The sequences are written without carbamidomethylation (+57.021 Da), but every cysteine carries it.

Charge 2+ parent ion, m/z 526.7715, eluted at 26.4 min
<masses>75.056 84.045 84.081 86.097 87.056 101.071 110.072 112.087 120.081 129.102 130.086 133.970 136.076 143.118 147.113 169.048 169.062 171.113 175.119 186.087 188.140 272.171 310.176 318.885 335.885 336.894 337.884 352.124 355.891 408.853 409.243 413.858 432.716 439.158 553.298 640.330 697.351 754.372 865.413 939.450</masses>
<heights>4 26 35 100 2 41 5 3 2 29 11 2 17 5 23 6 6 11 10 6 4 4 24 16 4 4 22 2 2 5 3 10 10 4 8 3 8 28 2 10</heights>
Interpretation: LGQGGSGSVYK
Confidence in the match: 99%
Mods: none
Elemental formula: C45H73N13O16
Error: -1.3 ppm
Share of listed intensity explained: 77%
Protein: Cysteine-rich receptor-like protein kinase 3 (CRK3, Q9CAL2)
Protein positions: 329-339
Species: Arabidopsis thaliana
Assigned peaks: 84.045 = immonium Q-NH3 | 84.081 = immonium K-NH3 | 86.097 = immonium L/I | 101.071 = immonium Q | 129.102 = y1-H2O+ | 130.086 = y1-NH3+ | 136.076 = immonium Y | 143.118 = a2+ | 147.113 = y1+ | 171.113 = b2+ | 186.087 = GQ internal | 310.176 = y2+ | 409.243 = y3+ | 432.716 = y9-H2O++ | 553.298 = y5+ | 640.330 = y6+ | 697.351 = y7+ | 754.372 = y8+ | 939.450 = y10+

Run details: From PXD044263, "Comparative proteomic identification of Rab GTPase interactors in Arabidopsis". Derived from Arabidopsis thaliana. Sample conditions: strain: Col-0; material: roots; treatment: naphthyl acetic acid; dose: 5 µM; time: 3 days after treatment (17 days growth); medium: 0.3x Murashige and Skoog, 1% sucrose, liquid; extract: anti-GFP co-immunoprecipitation of crosslinked microsomes. The digestion used trypsin. Note that the instrument was Q Exactive.